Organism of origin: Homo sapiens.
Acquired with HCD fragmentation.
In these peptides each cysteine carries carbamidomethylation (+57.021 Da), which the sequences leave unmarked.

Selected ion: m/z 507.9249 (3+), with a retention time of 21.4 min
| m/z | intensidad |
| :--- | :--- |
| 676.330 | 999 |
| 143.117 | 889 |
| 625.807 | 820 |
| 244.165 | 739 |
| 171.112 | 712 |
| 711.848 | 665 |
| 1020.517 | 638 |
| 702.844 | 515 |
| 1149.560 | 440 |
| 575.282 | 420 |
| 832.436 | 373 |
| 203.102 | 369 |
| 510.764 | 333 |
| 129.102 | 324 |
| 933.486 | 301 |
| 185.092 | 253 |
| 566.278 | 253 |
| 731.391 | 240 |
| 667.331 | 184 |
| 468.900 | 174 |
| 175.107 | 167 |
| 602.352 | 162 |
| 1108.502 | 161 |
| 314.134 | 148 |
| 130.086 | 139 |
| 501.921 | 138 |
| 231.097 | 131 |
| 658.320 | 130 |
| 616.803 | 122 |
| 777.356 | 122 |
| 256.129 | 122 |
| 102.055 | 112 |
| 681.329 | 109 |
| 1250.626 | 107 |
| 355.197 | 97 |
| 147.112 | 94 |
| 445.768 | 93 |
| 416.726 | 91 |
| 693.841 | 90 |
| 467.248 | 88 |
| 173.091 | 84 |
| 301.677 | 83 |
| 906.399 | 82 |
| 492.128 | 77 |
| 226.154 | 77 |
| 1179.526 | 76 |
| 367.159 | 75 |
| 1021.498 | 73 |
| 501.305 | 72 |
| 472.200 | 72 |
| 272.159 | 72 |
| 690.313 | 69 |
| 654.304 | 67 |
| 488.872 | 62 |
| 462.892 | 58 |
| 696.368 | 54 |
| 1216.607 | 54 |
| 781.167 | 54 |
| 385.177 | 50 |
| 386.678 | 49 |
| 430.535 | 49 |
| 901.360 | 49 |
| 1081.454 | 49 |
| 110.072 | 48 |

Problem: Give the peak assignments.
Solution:
147.112 → y1
244.165 → y2
501.305 → y4
602.352 → y5
301.677 → y5^2+
731.391 → y6
832.436 → y7
416.726 → y7^2+
933.486 → y8
467.248 → y8^2+
1020.517 → y9
510.764 → y9^2+
625.807 → y11^2+
676.330 → y12^2+
711.848 → y13^2+
171.112 → b2
272.159 → b3
1149.560 → b11
575.282 → b11^2+
129.102 → y1-18
130.086 → y1-17
226.154 → y2-18
616.803 → y11-18^2+
667.331 → y12-18^2+
702.844 → y13-18^2+
355.197 → b4-18
566.278 → b11-18^2+
143.117 → a2
501.921 → prec-18^3+
173.091 → internal AT
175.107 → internal TT-28
185.092 → internal TT-18
203.102 → internal TT
231.097 → internal TE
102.055 → imm(E)

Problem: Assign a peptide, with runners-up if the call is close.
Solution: VATTESTTETKEPK
Confidence: 0.99

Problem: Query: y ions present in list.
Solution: y1, y2, y4, y5, y6, y7, y8, y9, y11, y12 and y13.

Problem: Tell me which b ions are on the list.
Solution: b2, b3 and b11.

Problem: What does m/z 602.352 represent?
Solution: It is y5 at m/z 602.352: the last 5 residues (TKEPK), charge 1+.

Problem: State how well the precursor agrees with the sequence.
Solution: Error in ppm: -2.7 (calculated m/z 507.9263).